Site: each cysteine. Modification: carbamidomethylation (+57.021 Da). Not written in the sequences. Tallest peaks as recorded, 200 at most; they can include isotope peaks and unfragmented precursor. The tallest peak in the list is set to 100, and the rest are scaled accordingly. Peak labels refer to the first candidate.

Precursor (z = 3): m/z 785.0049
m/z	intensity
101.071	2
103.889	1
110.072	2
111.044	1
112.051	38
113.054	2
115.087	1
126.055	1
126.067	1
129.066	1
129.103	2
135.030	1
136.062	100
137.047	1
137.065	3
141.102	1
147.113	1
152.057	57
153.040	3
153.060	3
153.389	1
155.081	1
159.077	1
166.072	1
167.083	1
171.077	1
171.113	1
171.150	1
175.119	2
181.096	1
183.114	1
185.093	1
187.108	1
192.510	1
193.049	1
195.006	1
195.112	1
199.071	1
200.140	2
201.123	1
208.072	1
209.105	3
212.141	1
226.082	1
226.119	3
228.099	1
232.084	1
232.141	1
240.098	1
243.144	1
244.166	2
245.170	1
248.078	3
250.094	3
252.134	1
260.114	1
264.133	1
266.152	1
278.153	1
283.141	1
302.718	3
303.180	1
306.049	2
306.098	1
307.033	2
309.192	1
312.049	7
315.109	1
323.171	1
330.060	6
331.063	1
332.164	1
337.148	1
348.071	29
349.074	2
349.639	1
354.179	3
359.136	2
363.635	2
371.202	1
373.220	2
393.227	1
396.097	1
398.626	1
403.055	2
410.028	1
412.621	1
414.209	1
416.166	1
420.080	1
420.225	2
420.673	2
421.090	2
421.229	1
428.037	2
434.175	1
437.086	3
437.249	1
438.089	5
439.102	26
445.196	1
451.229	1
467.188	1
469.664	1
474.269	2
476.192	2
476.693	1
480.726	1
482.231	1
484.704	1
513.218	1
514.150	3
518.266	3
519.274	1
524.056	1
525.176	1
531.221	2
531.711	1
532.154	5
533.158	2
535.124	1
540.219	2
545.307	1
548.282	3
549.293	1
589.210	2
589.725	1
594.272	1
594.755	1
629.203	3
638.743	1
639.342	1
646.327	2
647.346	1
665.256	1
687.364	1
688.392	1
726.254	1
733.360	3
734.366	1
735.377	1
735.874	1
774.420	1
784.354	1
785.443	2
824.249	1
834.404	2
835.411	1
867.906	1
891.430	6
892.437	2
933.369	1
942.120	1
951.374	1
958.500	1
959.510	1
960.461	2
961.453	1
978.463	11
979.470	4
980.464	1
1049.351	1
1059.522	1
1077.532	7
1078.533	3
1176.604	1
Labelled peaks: [(175.119, "y(1) +R"), (232.141, "y(2) +G"), (303.180, "y(3) +A"), (518.266, "y(5) +SQ"), (646.327, "y(6) +Q"), (733.360, "y(7) +S"), (834.404, "y(8) +T"), (891.430, "y(9) +G"), (978.463, "y(10) +S"), (1077.532, "y(11) +V"), (1176.604, "y(12) +V"), (209.105, "b(2) +HA"), (824.249, "b(7)"), (412.621, "b(7)^2+"), (1049.351, "b(9) +PQ"), (525.176, "b(9)^2+"), (589.210, "b(10)^2+ +Q"), (638.743, "b(11)^2+ +V"), (414.209, "y(4)-NH3"), (960.461, "y(10)-H2O"), (480.726, "y(10)-H2O^2+"), (1059.522, "y(11)-H2O"), (532.154, "b(5)-H3PO4"), (629.203, "b(6)-H3PO4"), (315.109, "b(6)-H3PO4^2+"), (726.254, "b(7)-H3PO4"), (363.635, "b(7)-H3PO4^2+"), (951.374, "b(9)-H3PO4"), (476.192, "b(9)-H3PO4^2+"), (540.219, "b(10)-H3PO4^2+"), (101.071, "imm. Q"), (110.072, "imm. H"), (476.693, "b(9)-H3PO4^2+ M+1"), (519.274, "y(5) M+1"), (533.158, "b(5)-H3PO4 M+1"), (734.366, "y(7) M+1"), (735.377, "y(7) M+2"), (835.411, "y(8) M+1"), (892.437, "y(9) M+1"), (961.453, "y(10)-H2O M+1"), (979.470, "y(10) M+1"), (980.464, "y(10) M+2"), (1078.533, "y(11) M+1")]
Likeliest peptide: HAS[Phospho]SS[Phospho]PPPQQVVSGTSQSQAGR (0.50) / HASS[Phospho]S[Phospho]PPPQQVVSGTSQSQAGR (0.40) / HAS[Phospho]S[Phospho]SPPPQQVVSGTSQSQAGR (0.10)
The doubt is over which residue is modified.
Measured neutral mass: 2351.993 Da

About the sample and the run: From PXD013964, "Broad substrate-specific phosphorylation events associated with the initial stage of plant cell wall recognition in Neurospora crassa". Sample: Neurospora crassa. The mass spectrometer used for acquisition was Q Exactive.